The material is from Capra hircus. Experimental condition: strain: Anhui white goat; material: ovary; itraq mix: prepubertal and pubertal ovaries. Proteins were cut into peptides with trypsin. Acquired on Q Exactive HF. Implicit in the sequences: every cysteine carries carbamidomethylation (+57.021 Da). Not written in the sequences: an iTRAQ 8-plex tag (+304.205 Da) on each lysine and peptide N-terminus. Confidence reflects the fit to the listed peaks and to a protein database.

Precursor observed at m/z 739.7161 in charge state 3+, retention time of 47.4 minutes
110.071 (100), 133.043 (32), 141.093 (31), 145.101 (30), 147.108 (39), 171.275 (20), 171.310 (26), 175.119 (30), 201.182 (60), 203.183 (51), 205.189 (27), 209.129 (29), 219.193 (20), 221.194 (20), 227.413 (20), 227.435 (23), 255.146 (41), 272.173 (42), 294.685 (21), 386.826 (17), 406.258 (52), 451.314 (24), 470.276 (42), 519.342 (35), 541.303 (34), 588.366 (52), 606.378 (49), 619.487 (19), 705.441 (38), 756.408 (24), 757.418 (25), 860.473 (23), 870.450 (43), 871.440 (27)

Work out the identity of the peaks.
{"175.119": "y1+", "272.173": "y2+", "470.276": "y4+", "541.303": "y5+", "756.408": "y7+", "870.450": "y8+", "406.258": "b1+", "519.342": "b2+", "606.378": "b3+", "705.441": "b4+", "255.146": "y2-NH3+", "588.366": "b3-H2O+", "133.043": "Imm-C(cam)"}

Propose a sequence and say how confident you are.
TISVTCSFFNSQAPTPR
Confidence: almost certain